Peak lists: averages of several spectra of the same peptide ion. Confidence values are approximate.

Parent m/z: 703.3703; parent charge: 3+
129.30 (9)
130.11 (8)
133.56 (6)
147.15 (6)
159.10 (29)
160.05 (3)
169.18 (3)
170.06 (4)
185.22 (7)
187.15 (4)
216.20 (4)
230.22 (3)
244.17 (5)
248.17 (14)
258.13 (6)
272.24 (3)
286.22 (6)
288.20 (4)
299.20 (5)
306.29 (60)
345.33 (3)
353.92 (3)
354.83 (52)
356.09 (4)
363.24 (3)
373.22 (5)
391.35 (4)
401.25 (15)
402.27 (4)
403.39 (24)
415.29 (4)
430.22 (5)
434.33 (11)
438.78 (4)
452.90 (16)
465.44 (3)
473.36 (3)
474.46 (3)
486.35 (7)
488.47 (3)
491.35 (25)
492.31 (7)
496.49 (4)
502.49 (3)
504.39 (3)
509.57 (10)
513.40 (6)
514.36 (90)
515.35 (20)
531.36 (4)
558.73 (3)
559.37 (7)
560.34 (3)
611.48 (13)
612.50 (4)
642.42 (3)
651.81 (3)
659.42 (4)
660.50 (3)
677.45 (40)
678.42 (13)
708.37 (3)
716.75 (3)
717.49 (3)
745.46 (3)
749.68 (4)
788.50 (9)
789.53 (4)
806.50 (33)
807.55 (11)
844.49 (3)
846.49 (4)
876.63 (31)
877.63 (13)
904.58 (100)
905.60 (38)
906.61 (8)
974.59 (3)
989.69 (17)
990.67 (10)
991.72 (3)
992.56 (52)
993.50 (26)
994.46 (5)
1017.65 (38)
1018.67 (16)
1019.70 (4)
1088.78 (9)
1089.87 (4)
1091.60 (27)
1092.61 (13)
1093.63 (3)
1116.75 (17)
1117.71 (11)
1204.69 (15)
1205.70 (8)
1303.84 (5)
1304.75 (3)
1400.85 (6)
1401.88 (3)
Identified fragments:
mz,ion
129.30,a1 or y1-H2O
147.15,y1
159.10,immonium W
230.22,y2-H2O
244.17,a2
248.17,y2
272.24,b2
306.29,b5^2+
354.83,b6^2+
373.22,a3
401.25,b3
402.27,b3 M+1
403.39,b7^2+
434.33,y3
452.90,b8^2+
473.36,y4-H2O
491.35,y4
492.31,y4 M+1
509.57,b9^2+
514.36,b4
515.35,b4 M+1
611.48,b5
612.50,b5 M+1
659.42,y5-H2O
677.45,y5
678.42,y5 M+1
708.37,b6
749.68,y12^2+
788.50,b7-NH3 or y6-H2O
806.50,y6
807.55,y6 M+1
904.58,b8
905.60,b8 M+1
974.59,y7-H2O
989.69,a9
992.56,y7
993.50,y7 M+1
1017.65,b9
1018.67,b9 M+1
1088.78,a10
1091.60,y8
1092.61,y8 M+1
1116.75,b10
1117.71,b10 M+1
1204.69,y9
1205.70,y9 M+1
1303.84,y10
1304.75,y10 M+1
1400.85,y11
1401.88,y11 M+1
ID: RDELPPPVIVWEWGWTK (confidence 99%)
Theoretical neutral mass: 2107.0891 Da
Bonds covered: 15 of 16
Stretches of unproven order: R1-D2

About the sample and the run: The sample was obtained from Zea mays. Peptides were fragmented with HCD. MS2 resolution: low (0.5 m/z tolerance).